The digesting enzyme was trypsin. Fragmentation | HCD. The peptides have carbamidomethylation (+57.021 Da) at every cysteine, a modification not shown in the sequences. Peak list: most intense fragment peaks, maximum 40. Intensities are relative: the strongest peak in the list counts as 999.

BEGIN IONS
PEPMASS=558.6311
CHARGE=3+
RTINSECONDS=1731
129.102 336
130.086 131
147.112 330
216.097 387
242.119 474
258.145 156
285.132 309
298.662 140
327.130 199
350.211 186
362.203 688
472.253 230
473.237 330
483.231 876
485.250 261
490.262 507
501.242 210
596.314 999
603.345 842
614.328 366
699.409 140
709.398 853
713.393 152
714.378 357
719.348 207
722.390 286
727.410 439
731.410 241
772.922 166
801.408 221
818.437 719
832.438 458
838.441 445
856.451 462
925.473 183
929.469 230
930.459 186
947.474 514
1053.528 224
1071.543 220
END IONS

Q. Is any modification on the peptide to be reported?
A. Nope.

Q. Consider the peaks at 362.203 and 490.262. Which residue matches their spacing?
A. A gap of 128.059 fits glutamine (Q), residue mass 128.059.

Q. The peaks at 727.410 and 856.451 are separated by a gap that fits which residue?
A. The interval measures 129.041 and matches glutamate (E), residue mass 129.043.

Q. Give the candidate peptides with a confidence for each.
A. ETNRLLESQLQSQK [very strong]

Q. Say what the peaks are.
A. y1+ 147.112, y3+ 362.203, y4+ 490.262, y5+ 603.345, y6+ 731.410, y7+ 818.437, y8+ 947.474, y13++ 772.922, b4+ 501.242, b5+ 614.328, b6+ 727.410, b7+ 856.451, b9+ 1071.543, y1-H2O+ 129.102, y1-NH3+ 130.086, y2-NH3+ 258.145, y4-H2O+ 472.253, y4-NH3+ 473.237, y6-H2O+ 713.393, y6-NH3+ 714.378, y7-NH3+ 801.408, y8-H2O+ 929.469, y8-NH3+ 930.459, b3-H2O+ 327.130, b4-H2O+ 483.231, b4-H2O++ 242.119, b5-H2O+ 596.314, b5-H2O++ 298.662, b6-H2O+ 709.398, b7-H2O+ 838.441, b8-H2O+ 925.473, b9-H2O+ 1053.528, TN internal 216.097

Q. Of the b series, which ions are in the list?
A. b4, b5, b6, b7 and b9.

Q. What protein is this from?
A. Unconventional myosin-Va (Myo5a, Q99104, Mus musculus), residues 1317 to 1330.

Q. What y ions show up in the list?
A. y1, y3, y4, y5, y6, y7, y8 and y13.

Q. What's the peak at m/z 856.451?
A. At m/z 856.451: b7+, corresponding to the first 7 residues (ETNRLLE), charge 1+.